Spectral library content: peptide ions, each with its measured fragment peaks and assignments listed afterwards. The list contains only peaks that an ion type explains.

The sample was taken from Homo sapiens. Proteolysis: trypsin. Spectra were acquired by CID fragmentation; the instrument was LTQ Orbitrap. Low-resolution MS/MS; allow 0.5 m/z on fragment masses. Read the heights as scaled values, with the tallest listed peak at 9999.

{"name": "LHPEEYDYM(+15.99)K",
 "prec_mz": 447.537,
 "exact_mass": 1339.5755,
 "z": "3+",
 "mz_values": [251.08, 286.80, 294.34, 368.07, 385.66, 457.31, 572.27, 573.29, 597.84, 606.51, 607.36, 769.51],
 "intensity_values": [1489, 2367, 1402, 4960, 5322, 5092, 6406, 1203, 1200, 9999, 816, 1016],
 "annotation": ["b2+", "y4++", "y2+", "y5++", "b6++", "y3+", "y4+", "y4+ isotope", "b9++", "b5+", "b5+ isotope", "b6+"]}
Confidence in the match: 0.90